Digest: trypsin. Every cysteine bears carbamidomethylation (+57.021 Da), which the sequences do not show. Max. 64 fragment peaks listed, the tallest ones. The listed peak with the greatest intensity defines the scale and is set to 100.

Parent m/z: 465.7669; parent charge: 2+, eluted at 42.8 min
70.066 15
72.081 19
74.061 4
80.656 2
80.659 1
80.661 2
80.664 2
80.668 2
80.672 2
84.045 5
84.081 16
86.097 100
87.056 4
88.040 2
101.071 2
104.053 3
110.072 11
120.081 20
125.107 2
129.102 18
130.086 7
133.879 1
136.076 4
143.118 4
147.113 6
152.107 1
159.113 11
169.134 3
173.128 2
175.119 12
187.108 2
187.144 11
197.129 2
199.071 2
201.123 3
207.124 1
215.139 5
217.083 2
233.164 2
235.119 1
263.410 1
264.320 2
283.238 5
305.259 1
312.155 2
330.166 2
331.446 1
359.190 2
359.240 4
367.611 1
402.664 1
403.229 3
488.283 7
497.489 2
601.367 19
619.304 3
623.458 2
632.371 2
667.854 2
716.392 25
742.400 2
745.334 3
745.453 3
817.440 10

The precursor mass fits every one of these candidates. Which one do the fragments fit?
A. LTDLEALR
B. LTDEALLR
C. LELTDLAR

The answer is LTDLEALR, option A. Series b and y, matched ions: 8 for A, 6 for B and 3 for C.

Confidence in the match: 99%
Peak labels: 175.12 is y1, 359.24 is y3, 488.28 is y4, 601.37 is y5, 716.39 is y6, 817.44 is y7, 215.14 is b2, 330.17 is b3, 197.13 is b2-H2O, 312.16 is b3-H2O, 187.14 is a2, 199.07 is int TD-H2O, 217.08 is int TD, 74.06 is imm. T, 84.05 is imm. E-H2O, 86.10 is imm. L/I, 88.04 is imm. D